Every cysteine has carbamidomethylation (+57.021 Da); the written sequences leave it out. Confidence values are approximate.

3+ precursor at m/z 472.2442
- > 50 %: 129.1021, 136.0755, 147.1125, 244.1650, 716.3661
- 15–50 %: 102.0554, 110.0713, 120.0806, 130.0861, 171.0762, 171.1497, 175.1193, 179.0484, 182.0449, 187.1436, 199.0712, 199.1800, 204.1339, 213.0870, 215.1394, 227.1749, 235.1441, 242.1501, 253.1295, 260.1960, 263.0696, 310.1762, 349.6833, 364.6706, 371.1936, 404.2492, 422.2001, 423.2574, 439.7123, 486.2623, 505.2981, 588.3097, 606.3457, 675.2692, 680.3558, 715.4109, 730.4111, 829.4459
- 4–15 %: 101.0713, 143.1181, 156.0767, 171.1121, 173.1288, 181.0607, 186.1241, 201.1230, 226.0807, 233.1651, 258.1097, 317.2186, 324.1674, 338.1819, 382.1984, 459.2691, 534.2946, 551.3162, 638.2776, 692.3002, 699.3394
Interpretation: ENTVHEVTTSIGK (99%)
Modifications: none
Molecular formula: C59H99N17O23
Calculated monoisotopic mass: 1413.7100 Da
Precursor mass error: +0.6 ppm
Intensity explained: 28%
Cleavages seen: 7 of 12
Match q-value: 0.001
Neutral mass: 1413.711 Da
Order taken from the database: E1-V4, H5-V7
Peak labels: a1 (102.0554), imm(H) (110.0713), y1-H2O (129.1021), y1-NH3 (130.0861), y1 (147.1125), y2-H2O (186.1241), y2 (204.1339), b2-H2O (226.0807), y3 (317.2186), internal TVH (338.1819), y4 (404.2492), y9²⁺ (486.2623), y5 (505.2981), y6 (606.3457), b6-H2O (692.3002)

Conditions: Enzyme used for proteolysis: trypsin. Acquired with HCD fragmentation.